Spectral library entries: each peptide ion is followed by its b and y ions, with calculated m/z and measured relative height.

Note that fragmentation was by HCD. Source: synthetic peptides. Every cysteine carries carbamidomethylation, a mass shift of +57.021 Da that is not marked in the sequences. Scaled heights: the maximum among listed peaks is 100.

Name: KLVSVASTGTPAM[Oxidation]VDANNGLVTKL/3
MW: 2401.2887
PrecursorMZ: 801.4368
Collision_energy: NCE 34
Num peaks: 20
132.102 20 y1+
242.186 25 b2+
260.197 83 y2+
341.255 41 b3+
361.245 100 y3+
460.313 38 y4+
527.355 45 b5+
573.397 15 y5+
598.392 40 b6+
630.419 14 y6+
685.424 25 b7+
729.885 35 y14++
744.461 16 y7+
786.472 17 b8+
843.493 26 b9+
858.504 33 y8+
929.541 34 y9+
944.541 94 b10+
1044.568 76 y10+
1143.637 48 y11+

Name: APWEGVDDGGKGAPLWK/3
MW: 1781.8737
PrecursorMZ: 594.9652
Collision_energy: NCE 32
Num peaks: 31
147.113 46 y1+
169.097 39 b2+
333.192 45 y2+
355.176 14 b3+
400.245 4 y7++
428.756 1 y8++
446.276 2 y3+
457.266 46 y9++
484.219 14 b4+
514.780 33 y10++
543.329 39 y4+
572.293 18 y11++
585.265 6 b12++
614.366 6 y5+
620.783 2 b13++
621.828 9 y12++
640.309 4 b6+
650.338 100 y13++
671.388 42 y6+
714.859 93 y14++
725.852 5 b15++
755.336 5 b7+
807.899 90 y15++
856.426 7 y16++
870.363 5 b8+
913.525 16 y9+
1028.552 9 y10+
1143.579 16 y11+
1169.522 3 b12+
1299.669 9 y13+
1428.712 2 y14+

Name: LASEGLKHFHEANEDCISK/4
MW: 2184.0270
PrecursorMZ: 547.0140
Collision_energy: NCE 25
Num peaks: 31
147.113 5 y1+
185.128 17 b2+
234.145 6 y2+
272.160 1 b3+
347.229 2 y3+
417.216 2 b11+++
440.895 2 b12+++
458.225 1 b5+
478.909 1 b13+++
496.217 2 y12+++
507.260 7 y4+
521.923 2 b14+++
560.266 2 b15+++
595.618 5 y15+++
601.759 2 y10++
622.286 6 y5+
625.320 1 b11++
638.632 4 y16+++
667.643 93 y17+++
680.314 2 b18+++
691.322 100 y18+++
717.860 2 b13++
743.823 4 y12++
751.329 3 y6+
807.870 2 y13++
839.895 2 b15++
865.372 5 y7+
892.923 4 y15++
919.910 2 b16++
936.409 4 y8+
1065.452 2 y9+

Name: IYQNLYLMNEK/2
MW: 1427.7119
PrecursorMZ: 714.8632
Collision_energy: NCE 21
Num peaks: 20
147.113 3 y1+
276.155 4 y2+
277.155 45 b2+
390.198 27 y3+
405.213 30 b3+
519.256 20 b4+
521.239 34 y4+
576.790 58 y9++
632.340 29 b5+
634.323 40 y5+
658.321 53 y10++
795.404 13 b6+
797.386 100 y6+
908.488 8 b7+
910.470 21 y7+
1024.513 70 y8+
1039.528 8 b8+
1152.572 69 y9+
1153.571 32 b9+
1315.635 7 y10+

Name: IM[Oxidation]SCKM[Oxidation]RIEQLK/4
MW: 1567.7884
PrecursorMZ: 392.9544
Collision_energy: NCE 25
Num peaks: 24
147.113 6 y1+
260.197 1 y2+
261.127 3 b2+
318.646 1 b5++
348.159 1 b3+
354.543 1 y8+++
388.255 1 y3+
393.745 2 y6++
394.521 1 b9+++
407.886 2 y9+++
436.897 32 y10+++
467.263 9 y7++
470.214 1 b7++
474.902 1 b11+++
485.909 100 y11+++
508.189 1 b4+
517.298 1 y4+
526.756 1 b8++
531.310 4 y8++
591.277 1 b9++
611.326 4 y9++
630.382 1 y5+
654.842 4 y10++
655.307 6 b10++

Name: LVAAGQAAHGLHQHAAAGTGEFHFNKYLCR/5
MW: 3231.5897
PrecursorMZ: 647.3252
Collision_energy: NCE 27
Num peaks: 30
175.119 5 y1+
213.160 100 b2+
284.197 16 b3+
335.150 2 y2+
355.234 3 b4+
448.234 3 y3+
488.260 1 b15+++
500.755 4 y7++
569.285 9 y8++
611.297 9 y4+
627.839 2 b13++
642.819 28 y9++
660.316 13 y17+++
707.340 3 y10++
735.851 7 y11++
748.689 6 y19+++
786.375 5 y12++
786.383 5 y20+++
805.391 18 y21+++
814.886 11 y13++
850.404 16 y14++
851.077 19 y22+++
874.756 17 y23+++
874.774 17 b26+++
885.923 37 y15++
898.435 19 y24+++
921.441 24 y16++
960.128 9 y26+++
989.971 10 y17++
1000.503 7 y7+

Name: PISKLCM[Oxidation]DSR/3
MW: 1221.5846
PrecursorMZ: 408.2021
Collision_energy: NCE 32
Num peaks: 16
175.119 20 y1+
211.144 10 b2+
262.151 100 y2+
270.181 8 b5++
298.176 4 b3+
342.626 3 y5++
377.178 15 y3+
399.168 2 y6++
463.215 22 y7++
506.731 49 y8++
524.213 11 y4+
563.273 16 y9++
684.244 40 y5+
797.328 45 y6+
925.423 4 y7+
1012.455 4 y8+

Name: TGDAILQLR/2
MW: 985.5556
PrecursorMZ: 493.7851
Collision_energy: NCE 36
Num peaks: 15
159.076 38 b2+
175.119 25 y1+
265.176 1 y4++
274.103 71 b3+
288.203 10 y2+
345.140 21 b4+
416.262 24 y3+
458.225 3 b5+
529.346 100 y4+
571.309 1 b6+
642.430 49 y5+
713.467 47 y6+
812.451 1 b8+
828.494 32 y7+
885.515 23 y8+

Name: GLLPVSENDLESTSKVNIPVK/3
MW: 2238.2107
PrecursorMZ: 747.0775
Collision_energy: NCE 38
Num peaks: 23
147.113 37 y1+
171.113 38 b2+
246.181 9 y2+
284.197 8 b3+
343.234 100 y3+
456.318 11 y4+
536.822 5 y10++
570.361 11 y5+
601.343 2 y11++
657.885 3 y12++
669.429 13 y6+
715.398 3 y13++
772.420 5 y14++
797.524 4 y7+
880.457 18 y16++
884.556 9 y8+
929.991 6 y17++
978.518 8 y18++
985.604 5 y9+
1072.636 13 y10+
1201.679 14 y11+
1314.763 5 y12+
1429.790 2 y13+

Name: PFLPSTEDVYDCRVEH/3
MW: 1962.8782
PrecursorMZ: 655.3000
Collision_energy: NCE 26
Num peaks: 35
156.077 13 y1+
245.128 66 b2+
285.119 2 y2+
350.663 5 y5++
358.213 24 b3+
384.188 1 y3+
408.177 1 y6++
455.265 1 b4+
489.709 2 y7++
539.243 3 y8++
540.289 1 y4+
542.297 1 b5+
596.756 2 y9++
661.278 1 y10++
700.320 7 y5+
711.801 4 y11++
755.317 6 y12++
772.388 1 b7+
803.844 100 y13++
815.346 6 y6+
840.390 1 b14++
860.386 25 y14++
887.415 3 b8+
904.912 2 b15++
933.920 5 y15++
978.410 8 y7+
986.483 1 b9+
1077.478 3 y8+
1192.505 3 y9+
1264.573 1 b11+
1321.548 1 y10+
1422.595 1 y11+
1424.604 1 b12+
1509.627 1 y12+
1606.680 1 y13+